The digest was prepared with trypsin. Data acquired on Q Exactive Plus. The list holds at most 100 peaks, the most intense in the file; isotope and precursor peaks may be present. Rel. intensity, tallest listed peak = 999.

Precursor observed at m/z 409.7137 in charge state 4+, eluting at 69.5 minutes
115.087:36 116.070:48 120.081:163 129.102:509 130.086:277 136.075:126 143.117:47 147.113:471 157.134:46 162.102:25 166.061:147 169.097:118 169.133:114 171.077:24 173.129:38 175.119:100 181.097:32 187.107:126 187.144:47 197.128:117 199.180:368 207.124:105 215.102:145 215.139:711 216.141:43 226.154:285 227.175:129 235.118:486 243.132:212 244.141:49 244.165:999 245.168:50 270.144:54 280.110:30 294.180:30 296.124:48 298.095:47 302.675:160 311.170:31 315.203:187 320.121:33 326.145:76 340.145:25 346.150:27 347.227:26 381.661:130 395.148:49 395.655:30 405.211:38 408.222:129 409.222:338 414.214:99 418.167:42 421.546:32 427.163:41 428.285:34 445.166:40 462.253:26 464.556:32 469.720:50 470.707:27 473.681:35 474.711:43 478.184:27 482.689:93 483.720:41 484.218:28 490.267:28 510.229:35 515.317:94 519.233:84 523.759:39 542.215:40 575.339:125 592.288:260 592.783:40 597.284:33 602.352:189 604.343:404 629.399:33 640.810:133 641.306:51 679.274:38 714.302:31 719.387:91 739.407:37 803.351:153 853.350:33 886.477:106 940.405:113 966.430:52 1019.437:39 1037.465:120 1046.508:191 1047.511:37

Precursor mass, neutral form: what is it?
Taking the proton mass 1.00728 off the m/z and then multiplying by 4 gives 1634.826 Da.

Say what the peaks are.
147.113  y1
244.165  y2
315.203  y3
428.285  y4
515.317  y5
602.352  y6
739.407  y7
886.477  y8
1046.508  y9
523.759  y9^2
592.288  y10^2
640.810  y11^2
227.175  b2
129.102  y1-18
130.086  y1-17
226.154  y2-18
199.180  a2
405.211  precursor-18^4
395.148  int PHC(cam)
445.166  int HC(cam)F
542.215  int PHC(cam)F
679.274  int PHC(cam)FH
120.081  F immonium
245.168  y2 isotope
641.306  y11^2 isotope
1047.511  y9 isotope

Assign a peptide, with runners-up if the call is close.
LLEPHC(cam)FHSSLAPK
Conf.: 99%